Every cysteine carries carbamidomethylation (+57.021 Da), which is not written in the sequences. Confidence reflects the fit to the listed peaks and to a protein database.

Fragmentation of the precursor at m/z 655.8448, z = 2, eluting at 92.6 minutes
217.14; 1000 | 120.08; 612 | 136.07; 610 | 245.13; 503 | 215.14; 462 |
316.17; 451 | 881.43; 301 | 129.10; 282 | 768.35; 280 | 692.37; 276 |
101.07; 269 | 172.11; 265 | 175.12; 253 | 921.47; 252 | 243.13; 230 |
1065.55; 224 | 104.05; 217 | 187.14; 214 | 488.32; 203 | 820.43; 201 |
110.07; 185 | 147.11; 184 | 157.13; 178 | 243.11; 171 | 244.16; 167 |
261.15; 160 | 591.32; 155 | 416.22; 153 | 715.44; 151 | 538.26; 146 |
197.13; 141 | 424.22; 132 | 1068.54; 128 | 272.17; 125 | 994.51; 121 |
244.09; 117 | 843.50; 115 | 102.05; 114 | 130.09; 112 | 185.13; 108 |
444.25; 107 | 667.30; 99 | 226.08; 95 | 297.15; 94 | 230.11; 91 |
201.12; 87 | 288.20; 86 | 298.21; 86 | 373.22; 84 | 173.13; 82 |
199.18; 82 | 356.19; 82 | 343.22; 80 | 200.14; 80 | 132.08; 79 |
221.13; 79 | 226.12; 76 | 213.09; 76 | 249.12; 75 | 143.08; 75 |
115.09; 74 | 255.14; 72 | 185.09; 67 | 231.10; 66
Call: ELFTQTFATPR
Est. probability: 90%
Mods: none
Precursor mass error: +6.4 ppm
Organism: Sparus aurata
Neutral mass: 1309.675 Da
Residues whose order the peaks leave open: E1-L2
Peak annotations:
| m/z | ion |
|---|---|
| 101.07 | immonium Q |
| 102.05 | a1+ |
| 120.08 | immonium F |
| 175.12 | y1+ |
| 215.14 | a2+ |
| 243.13 | b2+ |
| 255.14 | y2-NH3+ |
| 272.17 | y2+ |
| 356.19 | y3-NH3+ |
| 373.22 | y3+ |
| 444.25 | y4+ |
| 591.32 | y5+ |
| 692.37 | y6+ |
| 820.43 | y7+ |
| 921.47 | y8+ |
| 1068.54 | y9+ |

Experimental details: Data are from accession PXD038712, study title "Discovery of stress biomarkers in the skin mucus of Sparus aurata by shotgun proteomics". organism=Sparus aurata. Experimental condition: material: skin mucus; treatment: hypoxia. Digestion of the proteins employed trypsin. Spectra were acquired on Q Exactive.